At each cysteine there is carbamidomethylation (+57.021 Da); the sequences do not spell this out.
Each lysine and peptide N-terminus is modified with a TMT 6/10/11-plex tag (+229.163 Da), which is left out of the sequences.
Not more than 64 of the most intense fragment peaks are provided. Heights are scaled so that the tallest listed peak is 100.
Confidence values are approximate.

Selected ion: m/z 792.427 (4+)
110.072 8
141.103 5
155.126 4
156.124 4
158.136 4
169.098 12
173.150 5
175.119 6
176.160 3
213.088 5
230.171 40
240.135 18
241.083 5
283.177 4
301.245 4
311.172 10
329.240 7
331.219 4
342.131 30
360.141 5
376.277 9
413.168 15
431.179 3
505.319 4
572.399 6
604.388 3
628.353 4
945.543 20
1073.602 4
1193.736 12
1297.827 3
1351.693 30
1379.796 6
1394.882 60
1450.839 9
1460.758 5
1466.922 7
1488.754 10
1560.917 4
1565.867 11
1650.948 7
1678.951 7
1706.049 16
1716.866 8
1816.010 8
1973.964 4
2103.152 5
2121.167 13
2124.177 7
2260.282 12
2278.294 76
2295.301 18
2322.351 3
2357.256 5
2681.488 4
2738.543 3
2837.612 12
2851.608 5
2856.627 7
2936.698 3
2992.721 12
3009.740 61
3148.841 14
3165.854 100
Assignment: NKEDQYDHLDAADMTKVEK
Confidence in the match: almost certain
Matched intensity: 24%
Bond coverage: 11 of 18
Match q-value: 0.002
Source protein: Heat shock 70 kDa protein 4 (HSPA4, P34932)
Residues: 718-736
Order not fixed by the main ion series: N1-D4, Y6-D7, A12-D13, M14-K16
Annotated peaks: y(1) 376.28; y(2) 505.32; y(3) 604.39; y(6) 1193.74; y(8) 1379.80; y(9) 1450.84; y(10) 1565.87; y(11) 1678.95; y(12) 1816.01; b(4) 945.54; b(5) 1073.60; b(7) 1351.69; b(8) 1488.75; b(10) 1716.87; b(13) 1973.96; a(8) 1460.76; imm(H) 110.07; intact tag 230.17

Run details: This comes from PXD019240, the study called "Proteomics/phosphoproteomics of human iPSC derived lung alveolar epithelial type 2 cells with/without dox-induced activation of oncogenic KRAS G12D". organism=Homo sapiens. Sample details: strain: iPSC line with NKX2-1 GFP and SFTPC tdTomato reporters; material: iPSC-derived alveolar epithelial type 2 cells; genotype: doxycycline-inducible KRAS G12D in AAVS1; extract: whole proteome; tmt mix: doxycycline vs vehicle. Protease used: trypsin. The spectra were recorded on Q Exactive HF-X. Note that fragments of known charge are reported as if singly charged.